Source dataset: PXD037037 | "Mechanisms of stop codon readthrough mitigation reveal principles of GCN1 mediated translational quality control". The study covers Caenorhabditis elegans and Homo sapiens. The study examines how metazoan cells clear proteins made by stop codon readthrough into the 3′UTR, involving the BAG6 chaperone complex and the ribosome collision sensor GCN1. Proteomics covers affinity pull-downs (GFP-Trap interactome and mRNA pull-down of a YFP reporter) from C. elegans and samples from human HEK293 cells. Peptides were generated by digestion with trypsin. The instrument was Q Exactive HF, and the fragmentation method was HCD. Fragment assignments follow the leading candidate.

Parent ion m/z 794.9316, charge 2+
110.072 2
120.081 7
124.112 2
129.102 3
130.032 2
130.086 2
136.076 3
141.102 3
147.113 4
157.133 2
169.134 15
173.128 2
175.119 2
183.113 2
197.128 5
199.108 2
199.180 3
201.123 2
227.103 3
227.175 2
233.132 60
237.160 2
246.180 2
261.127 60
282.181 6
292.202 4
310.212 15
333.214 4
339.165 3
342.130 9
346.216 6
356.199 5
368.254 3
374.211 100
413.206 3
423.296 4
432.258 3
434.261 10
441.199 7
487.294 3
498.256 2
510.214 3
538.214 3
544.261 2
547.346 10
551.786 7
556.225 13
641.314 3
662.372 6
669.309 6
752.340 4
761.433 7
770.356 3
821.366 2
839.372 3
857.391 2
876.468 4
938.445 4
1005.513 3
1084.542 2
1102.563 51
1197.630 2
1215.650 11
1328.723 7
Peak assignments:
- 147.113: y1
- 246.180: y2
- 333.214: y3
- 434.261: y4
- 547.346: y5
- 662.372: y6
- 761.433: y7
- 876.468: y8
- 1005.513: y9
- 1102.563: y10
- 551.786: y10 2+
- 1215.650: y11
- 1328.723: y12
- 261.127: b2
- 374.211: b3
- 487.294: b4
- 129.102: y1-H2O
- 130.086: y1-NH3
- 1084.542: y10-H2O
- 1197.630: y11-H2O
- 197.128: b2-CH4SO
- 310.212: b3-CH4SO
- 356.199: b3-H2O
- 423.296: b4-CH4SO
- 233.132: a2
- 346.216: a3
- 199.108: int. PE-CO
- 199.180: int. IL-CO
- 227.103: int. PE
- 227.175: int. IL
- 342.130: int. PED
- 441.199: int. PEDV
- 556.225: int. PEDVD
- 669.309: int. PEDVDL
Sequences that fit: {"M[+15.9949]ILLPEDVDLTSVK": "99%"}
Molecular formula: C70H121N15O24S | Calculated monoisotopic mass: 1587.8430 Da | Error: +3.6 ppm | Share of listed intensity explained: 82% | Cleavages seen: 12 of 13 | Protein: Heat shock protein Hsp-16.48/Hsp-16.49 (hsp-16.48, P02513) | Neutral mass: 1587.849 Da